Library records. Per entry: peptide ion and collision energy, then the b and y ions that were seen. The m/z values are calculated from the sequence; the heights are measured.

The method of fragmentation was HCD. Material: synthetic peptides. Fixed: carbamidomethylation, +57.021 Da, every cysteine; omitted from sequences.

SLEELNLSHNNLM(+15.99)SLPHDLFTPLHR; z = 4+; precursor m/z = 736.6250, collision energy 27
m=175.119 h=23 "y(1)"
m=201.123 h=464 "b(2)"
m=261.661 h=31 "y(4)++"
m=312.185 h=12 "y(5)++"
m=330.166 h=106 "b(3)"
m=425.262 h=5 "y(3)"
m=442.261 h=5 "y(7)++"
m=459.209 h=86 "b(4)"
m=522.315 h=87 "y(4)"
m=527.273 h=10 "y(13)+++"
m=564.968 h=15 "y(14)+++"
m=568.304 h=12 "y(9)++"
m=572.293 h=29 "b(5)"
m=616.830 h=194 "y(10)++"
m=623.362 h=35 "y(5)"
m=626.302 h=27 "b(11)++"
m=673.372 h=18 "y(11)++"
m=682.844 h=46 "b(12)++"
m=686.336 h=14 "b(6)"
m=715.693 h=106 "y(18)+++"
m=716.888 h=53 "y(12)++"
m=725.356 h=6 "b(19)+++"
m=753.388 h=78 "y(19)+++"
m=756.362 h=6 "b(13)++"
m=770.431 h=62 "y(6)"
m=790.406 h=111 "y(13)++"
m=791.402 h=291 "y(20)+++"
m=799.420 h=11 "b(7)"
m=829.097 h=287 "y(21)+++"
m=846.948 h=27 "y(14)++"
m=872.111 h=386 "y(22)+++"
m=883.515 h=31 "y(7)"
m=886.452 h=4 "b(8)"
m=903.970 h=11 "y(15)++"
m=915.126 h=999 "y(23)+++"
m=952.820 h=4 "y(24)+++"
m=960.991 h=27 "y(16)++"
m=998.542 h=28 "y(8)"
m=1029.521 h=26 "y(17)++"
m=1073.036 h=32 "y(18)++"
m=1087.531 h=5 "b(19)++"
m=1129.579 h=7 "y(19)++"
m=1135.601 h=11 "y(9)"
m=1161.065 h=5 "b(20)++"
m=1232.653 h=44 "y(10)"
m=1251.596 h=9 "b(11)"
m=1364.680 h=4 "b(12)"
m=1511.716 h=8 "b(13)"

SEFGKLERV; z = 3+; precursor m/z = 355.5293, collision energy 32
m=118.086 h=13 "y(1)"
m=217.082 h=144 "b(2)"
m=274.187 h=129 "y(2)"
m=322.708 h=112 "y(5)++"
m=351.219 h=214 "y(6)++"
m=403.230 h=316 "y(3)"
m=424.753 h=156 "y(7)++"
m=516.314 h=999 "y(4)"
m=644.409 h=141 "y(5)"
m=701.430 h=602 "y(6)"

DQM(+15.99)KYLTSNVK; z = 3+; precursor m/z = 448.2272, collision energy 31
m=147.113 h=211 "y(1)"
m=244.093 h=176 "b(2)"
m=246.181 h=133 "y(2)"
m=274.656 h=32 "y(5)++"
m=360.224 h=123 "y(3)"
m=391.128 h=115 "b(3)"
m=447.256 h=416 "y(4)"
m=476.777 h=19 "y(8)++"
m=519.223 h=68 "b(4)"
m=548.304 h=999 "y(5)"
m=550.294 h=91 "y(9)++"
m=661.388 h=288 "y(6)"
m=682.286 h=212 "b(5)"
m=795.371 h=20 "b(6)"
m=824.451 h=165 "y(7)"